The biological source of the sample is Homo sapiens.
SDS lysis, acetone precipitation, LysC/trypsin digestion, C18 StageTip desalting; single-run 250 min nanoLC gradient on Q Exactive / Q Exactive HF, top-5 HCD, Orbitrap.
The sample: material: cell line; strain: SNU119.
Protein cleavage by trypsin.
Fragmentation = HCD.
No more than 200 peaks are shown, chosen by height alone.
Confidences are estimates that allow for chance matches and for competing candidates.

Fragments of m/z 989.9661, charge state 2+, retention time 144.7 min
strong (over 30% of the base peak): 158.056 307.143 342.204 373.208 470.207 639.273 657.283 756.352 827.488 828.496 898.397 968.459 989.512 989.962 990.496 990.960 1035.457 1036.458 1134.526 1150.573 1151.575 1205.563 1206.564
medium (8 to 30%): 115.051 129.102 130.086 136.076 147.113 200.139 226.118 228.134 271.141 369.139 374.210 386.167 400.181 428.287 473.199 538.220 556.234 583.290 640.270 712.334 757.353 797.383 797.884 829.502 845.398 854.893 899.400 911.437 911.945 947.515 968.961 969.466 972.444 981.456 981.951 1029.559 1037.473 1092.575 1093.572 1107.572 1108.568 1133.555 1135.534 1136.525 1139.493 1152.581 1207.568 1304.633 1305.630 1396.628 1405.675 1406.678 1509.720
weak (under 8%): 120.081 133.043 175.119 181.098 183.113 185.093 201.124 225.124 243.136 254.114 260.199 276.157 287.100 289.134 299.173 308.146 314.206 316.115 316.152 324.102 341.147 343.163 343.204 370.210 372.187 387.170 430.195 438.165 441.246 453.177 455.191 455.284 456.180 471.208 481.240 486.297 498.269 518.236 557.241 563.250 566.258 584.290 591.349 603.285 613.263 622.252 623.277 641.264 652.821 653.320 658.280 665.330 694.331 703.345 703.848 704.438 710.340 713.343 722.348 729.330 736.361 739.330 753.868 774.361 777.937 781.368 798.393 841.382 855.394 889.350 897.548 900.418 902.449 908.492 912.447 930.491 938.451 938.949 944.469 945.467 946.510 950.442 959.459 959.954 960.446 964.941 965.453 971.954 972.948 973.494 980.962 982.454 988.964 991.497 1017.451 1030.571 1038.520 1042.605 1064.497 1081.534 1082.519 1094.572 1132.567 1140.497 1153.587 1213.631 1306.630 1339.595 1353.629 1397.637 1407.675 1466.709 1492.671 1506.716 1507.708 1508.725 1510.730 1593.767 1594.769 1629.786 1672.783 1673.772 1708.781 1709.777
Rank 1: [Carbamyl]-NLDSTTVAVHGEEIYC[Carbamidomethyl]K - 99%
Modifications: carbamylation on the N-terminus and carbamidomethylation on C16
Share of listed intensity explained: 54%
Protein match: Cysteine and glycine-rich protein 1 (CSRP1, P21291)
Protein positions: 43-59
Organism: Homo sapiens
Neutral mass: 1977.918 Da
Fragment annotation: 129.102 = y1-H2O, 130.086 = y1-NH3, 133.043 = immonium C(cam), 136.076 = immonium Y, 147.113 = y1, 158.056 = b1, 183.113 = int. TV-H2O, 201.124 = int. TV, 225.124 = int. EI-H2O, 243.136 = int. EI, 254.114 = b2-NH3, 271.141 = b2, 289.134 = y2-H2O, 307.143 = y2, 308.146 = y2 iso1, 316.115 = int. GEE, 316.152 = int. LDS, 324.102 = int. YC[Carbamidomethyl], 369.139 = b3-NH3, 373.208 = int. TTVA, 374.210 = int. TTVA iso1, 386.167 = b3, 387.170 = b3 iso1, 453.177 = y3-NH3, 455.191 = b4-H2O, 470.207 = y3, 471.208 = y3 iso1, 473.199 = b4, 518.236 = y8++, 556.234 = b5-H2O, 557.241 = b5-H2O iso1, 566.258 = y4-NH3, 583.290 = y4, 584.290 = y4 iso1, 603.285 = y10++, 652.821 = y11++, 653.320 = y11++ iso1, 657.283 = b6-H2O, 658.280 = b6-H2O iso1, 694.331 = y5-H2O, 703.345 = y12++, 703.848 = y12++ iso1, 712.334 = y5, 713.343 = y5 iso1, 753.868 = y13++, 756.352 = b7-H2O, 757.353 = b7-H2O iso1, 774.361 = b7, 797.383 = y14++, 797.884 = y14++ iso1, 798.393 = y14++ iso2, 841.382 = y6, 845.398 = b8, 854.893 = y15++, 855.394 = y15++ iso1, 898.397 = y7, 899.400 = y7 iso1, 911.437 = y16++, 911.945 = y16++ iso1, 912.447 = y16++ iso2, 944.469 = b9, 945.467 = b9 iso1, 980.962 = precursor-H2O++, 981.456 = precursor-NH3++, 981.951 = precursor-NH3++ iso1, 982.454 = precursor-NH3++ iso2, 989.962 = precursor++, 1017.451 = y8-H2O, 1035.457 = y8, 1036.458 = y8 iso1, 1064.497 = b10-NH3, 1081.534 = b10, 1134.526 = y9, 1135.534 = y9 iso1, 1205.563 = y10, 1206.564 = y10 iso1, 1207.568 = y10 iso2, 1304.633 = y11, 1305.630 = y11 iso1, 1306.630 = y11 iso2, 1396.628 = b13, 1397.637 = b13 iso1, 1405.675 = y12, 1406.678 = y12 iso1, 1407.675 = y12 iso2, 1506.716 = y13, 1507.708 = y13 iso1, 1509.720 = b14, 1510.730 = b14 iso1, 1593.767 = y14, 1594.769 = y14 iso1, 1672.783 = b15, 1708.781 = y15, 1709.777 = y15 iso1